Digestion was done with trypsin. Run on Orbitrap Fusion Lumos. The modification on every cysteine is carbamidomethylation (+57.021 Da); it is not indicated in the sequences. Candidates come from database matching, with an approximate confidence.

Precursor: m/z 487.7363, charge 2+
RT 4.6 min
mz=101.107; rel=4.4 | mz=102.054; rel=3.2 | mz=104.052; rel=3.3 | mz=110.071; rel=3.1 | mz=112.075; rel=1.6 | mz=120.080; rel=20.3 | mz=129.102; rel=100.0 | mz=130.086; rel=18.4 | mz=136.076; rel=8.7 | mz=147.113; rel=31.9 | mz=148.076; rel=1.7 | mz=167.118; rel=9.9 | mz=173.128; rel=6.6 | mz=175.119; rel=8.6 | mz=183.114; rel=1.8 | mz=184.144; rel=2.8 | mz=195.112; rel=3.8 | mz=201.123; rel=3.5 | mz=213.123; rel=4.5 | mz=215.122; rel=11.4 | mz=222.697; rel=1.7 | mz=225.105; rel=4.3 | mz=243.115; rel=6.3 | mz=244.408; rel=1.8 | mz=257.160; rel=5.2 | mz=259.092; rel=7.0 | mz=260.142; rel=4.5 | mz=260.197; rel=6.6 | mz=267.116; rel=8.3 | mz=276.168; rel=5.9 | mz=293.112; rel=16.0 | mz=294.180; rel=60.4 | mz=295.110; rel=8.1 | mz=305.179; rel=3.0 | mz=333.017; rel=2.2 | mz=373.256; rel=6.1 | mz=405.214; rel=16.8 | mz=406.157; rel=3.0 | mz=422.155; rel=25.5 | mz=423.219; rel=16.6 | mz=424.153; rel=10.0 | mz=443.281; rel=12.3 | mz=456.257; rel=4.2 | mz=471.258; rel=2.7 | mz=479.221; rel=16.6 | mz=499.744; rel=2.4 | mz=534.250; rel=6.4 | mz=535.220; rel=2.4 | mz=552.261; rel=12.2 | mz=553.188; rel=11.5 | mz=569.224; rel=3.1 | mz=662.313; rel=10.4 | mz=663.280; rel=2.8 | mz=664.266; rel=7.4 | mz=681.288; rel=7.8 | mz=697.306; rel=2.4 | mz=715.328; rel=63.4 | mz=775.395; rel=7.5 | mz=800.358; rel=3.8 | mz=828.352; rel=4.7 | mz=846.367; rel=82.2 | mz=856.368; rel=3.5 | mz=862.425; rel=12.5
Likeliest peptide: KMYEEFK
Match confidence: very strong, 99%
Other possibilities: none
Modified residues: none; Chemical formula: C45H67N9O13S; Calculated monoisotopic mass: 973.4579 Da; Precursor mass error: +0.1 ppm; Intensity explained: 79%; Bonds covered: 6 of 6; Neutral mass: 973.458 Da
Annotation: y1-H2O+ 129.102, y6+ 846.367, y5+ 715.328, y2+ 294.180, y1+ 147.113, internal YEE 422.155, imm(F) 120.080, y1-NH3+ 130.086, y3-H2O+ 405.214, precursor-NH3++ 479.221, y3+ 423.219, internal YE 293.112, y4+ 552.261, internal MYE 424.153, imm(Y) 136.076, internal MY-CO 267.116, internal MY 295.110, b5+ 681.288, b5-NH3+ 664.266, internal EE 259.092, y4-H2O+ 534.250, b2-NH3+ 243.115, y2-H2O+ 276.168, b6+ 828.352, b2+ 260.142, a1+ 101.107, a6+ 800.358, imm(M) 104.052, imm(E) 102.054, internal YEEF 569.224, internal EEF 406.157, b5-H2O+ 663.280, b4-NH3+ 535.220